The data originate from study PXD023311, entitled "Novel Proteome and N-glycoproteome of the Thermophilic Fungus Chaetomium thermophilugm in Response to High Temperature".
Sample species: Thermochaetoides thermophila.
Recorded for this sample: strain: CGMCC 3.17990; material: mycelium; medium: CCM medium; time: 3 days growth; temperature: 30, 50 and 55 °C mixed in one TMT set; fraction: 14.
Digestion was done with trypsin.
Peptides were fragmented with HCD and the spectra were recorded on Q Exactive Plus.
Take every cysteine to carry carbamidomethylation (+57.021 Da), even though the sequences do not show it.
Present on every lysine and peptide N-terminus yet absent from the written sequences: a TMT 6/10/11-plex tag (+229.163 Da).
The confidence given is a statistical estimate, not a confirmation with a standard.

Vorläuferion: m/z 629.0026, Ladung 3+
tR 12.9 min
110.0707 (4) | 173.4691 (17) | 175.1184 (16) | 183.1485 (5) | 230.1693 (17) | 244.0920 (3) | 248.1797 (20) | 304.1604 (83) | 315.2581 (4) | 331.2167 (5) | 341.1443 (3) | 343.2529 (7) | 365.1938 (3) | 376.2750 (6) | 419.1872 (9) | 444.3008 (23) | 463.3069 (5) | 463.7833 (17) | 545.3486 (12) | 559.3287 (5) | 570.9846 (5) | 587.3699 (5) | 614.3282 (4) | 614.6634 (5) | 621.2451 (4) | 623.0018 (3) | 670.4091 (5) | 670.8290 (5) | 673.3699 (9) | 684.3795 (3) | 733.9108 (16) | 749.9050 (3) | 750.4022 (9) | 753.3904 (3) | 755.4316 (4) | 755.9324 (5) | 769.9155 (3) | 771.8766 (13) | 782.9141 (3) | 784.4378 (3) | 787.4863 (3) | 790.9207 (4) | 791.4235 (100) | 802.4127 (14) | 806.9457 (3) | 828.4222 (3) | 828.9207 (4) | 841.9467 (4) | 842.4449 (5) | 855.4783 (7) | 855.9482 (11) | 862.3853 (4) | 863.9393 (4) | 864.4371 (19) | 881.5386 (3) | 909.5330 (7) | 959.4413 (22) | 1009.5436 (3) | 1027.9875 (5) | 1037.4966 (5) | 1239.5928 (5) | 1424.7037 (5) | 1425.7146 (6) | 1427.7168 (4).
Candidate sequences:
#1 ITTPAGRPLQSDDER - 99%
Modifications: only the fixed ones
Chemical formula: C76[13C]4H134N23[15N]O28
Theoretical neutral mass: 1883.9904 Da
Precursor mass error: -2.3 ppm
Cleavages seen: 9 of 14
From protein: Acetyltransferase-like protein (CTHT_0045110, G0S9A3)
Species: Chaetomium thermophilum
Residues whose order the peaks leave open: P4-R7, L9-Q10, S11-D12
Explained peaks:
y1 175.1184
y2 304.1604
y3 419.1872
y5 621.2451
y7 862.3853
y8 959.4413
y12 2+ 670.8290
y14 2+ 771.8766
b1 343.2529
b2 444.3008
b3 545.3486
b7 2+ 463.7833
b12 2+ 733.9108
b13 2+ 791.4235
b14 2+ 855.9482
b7-NH3 909.5330
b13-NH3 2+ 782.9141
a1 315.2581
prec-H2O 3+ 623.0018
cleaved tag 230.1693